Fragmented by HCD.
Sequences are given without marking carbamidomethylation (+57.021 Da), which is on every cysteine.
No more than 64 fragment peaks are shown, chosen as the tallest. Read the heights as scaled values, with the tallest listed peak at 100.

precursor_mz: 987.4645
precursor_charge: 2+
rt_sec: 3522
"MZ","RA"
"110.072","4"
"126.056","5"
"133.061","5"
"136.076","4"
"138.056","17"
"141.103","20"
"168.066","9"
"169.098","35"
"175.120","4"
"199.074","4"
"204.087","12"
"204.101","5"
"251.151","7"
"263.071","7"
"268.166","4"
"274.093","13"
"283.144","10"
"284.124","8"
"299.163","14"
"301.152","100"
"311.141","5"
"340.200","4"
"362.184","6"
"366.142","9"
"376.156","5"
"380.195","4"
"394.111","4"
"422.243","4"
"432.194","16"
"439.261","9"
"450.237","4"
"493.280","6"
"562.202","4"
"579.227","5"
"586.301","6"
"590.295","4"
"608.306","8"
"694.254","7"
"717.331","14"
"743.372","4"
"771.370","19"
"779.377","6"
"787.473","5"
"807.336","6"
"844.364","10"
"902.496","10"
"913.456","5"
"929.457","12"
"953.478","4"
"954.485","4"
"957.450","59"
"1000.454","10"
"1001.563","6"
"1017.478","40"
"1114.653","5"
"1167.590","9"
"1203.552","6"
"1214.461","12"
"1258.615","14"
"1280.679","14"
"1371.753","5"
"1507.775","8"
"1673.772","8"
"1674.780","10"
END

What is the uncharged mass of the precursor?
1972.914 Da = 2 × (m/z − 1.00728).

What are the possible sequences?
* HLEIDYWPLLDM[+15.9949]MPAN - probable

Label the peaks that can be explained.
| m/z | ion |
|---|---|
| 110.072 | immonium H |
| 133.061 | y1 |
| 136.076 | immonium Y |
| 141.103 | int. PA-CO |
| 169.098 | int. PA |
| 204.101 | y2 |
| 251.151 | b2 |
| 263.071 | int. DM[+15.9949] |
| 283.144 | y3-H2O |
| 284.124 | y3-NH3 |
| 301.152 | y3 |
| 362.184 | b3-H2O |
| 376.156 | int. LDM[+15.9949] |
| 380.195 | b3 |
| 394.111 | int. DM[+15.9949]M |
| 432.194 | y4 |
| 493.280 | b4 |
| 562.202 | y5-NH3 |
| 579.227 | y5 |
| 590.295 | b5-H2O |
| 608.306 | b5 |
| 694.254 | y6 |
| 717.331 | int. PLLDM[+15.9949]M |
| 743.372 | a6 |
| 771.370 | b6 |
| 807.336 | y7 |
| 929.457 | a7 |
| 953.478 | y9-CH4SO |
| 954.485 | y9-CH4SO isotope |
| 957.450 | b7 |
| 1000.454 | y9-NH3 |
| 1017.478 | y9 |
| 1167.590 | b9 |
| 1203.552 | y10 |
| 1280.679 | b10 |
| 1673.772 | b13 |
| 1674.780 | b13 isotope |

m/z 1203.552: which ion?
m/z 1203.552: y10, the last 10 residues (WPLLDMMPAN), charge 1+.

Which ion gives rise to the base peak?
Ion y3 is the peak at m/z 301.152: the last 3 residues (PAN), charge 1+.